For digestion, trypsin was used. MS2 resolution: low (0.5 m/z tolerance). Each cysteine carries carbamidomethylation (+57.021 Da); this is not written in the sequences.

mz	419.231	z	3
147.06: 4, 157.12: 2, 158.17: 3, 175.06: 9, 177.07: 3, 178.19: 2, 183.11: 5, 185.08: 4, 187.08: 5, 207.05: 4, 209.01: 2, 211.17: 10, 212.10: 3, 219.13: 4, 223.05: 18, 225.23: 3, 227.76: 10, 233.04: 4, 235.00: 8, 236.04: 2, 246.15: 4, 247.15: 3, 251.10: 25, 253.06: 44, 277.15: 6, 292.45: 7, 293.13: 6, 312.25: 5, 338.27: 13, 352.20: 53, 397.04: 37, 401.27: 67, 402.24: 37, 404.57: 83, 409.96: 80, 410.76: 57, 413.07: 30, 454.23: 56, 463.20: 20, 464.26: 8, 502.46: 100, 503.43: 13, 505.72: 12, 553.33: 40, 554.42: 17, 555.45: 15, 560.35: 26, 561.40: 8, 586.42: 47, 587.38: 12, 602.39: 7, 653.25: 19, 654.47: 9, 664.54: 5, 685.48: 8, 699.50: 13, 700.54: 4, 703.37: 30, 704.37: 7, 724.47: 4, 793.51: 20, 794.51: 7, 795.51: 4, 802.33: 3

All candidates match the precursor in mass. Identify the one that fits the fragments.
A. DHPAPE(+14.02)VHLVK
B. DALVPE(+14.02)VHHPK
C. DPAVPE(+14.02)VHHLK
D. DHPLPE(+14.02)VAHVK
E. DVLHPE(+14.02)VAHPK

Pick D, DHPLPE(+14.02)VAHVK. Matched b and y ions per candidate: 8 for A, 3 for B, 3 for C, 18 for D and 5 for E.

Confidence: 90%
Fragment assignments:
147.06 → y(1)
246.15 → y(2)
454.23 → y(4)
227.76 → y(4)(2+)
553.33 → y(5)
277.15 → y(5)(2+)
793.51 → y(7)
397.04 → y(7)(2+)
502.46 → y(9)(2+)
253.06 → b(2)
463.20 → b(4)
560.35 → b(5)
703.37 → b(6)
352.20 → b(6)(2+)
802.33 → b(7)
505.72 → b(9)(2+)
235.00 → b(2)-H2O
464.26 → b(4)+i
554.42 → y(5)+i
561.40 → b(5)+i
704.37 → b(6)+i
794.51 → y(7)+i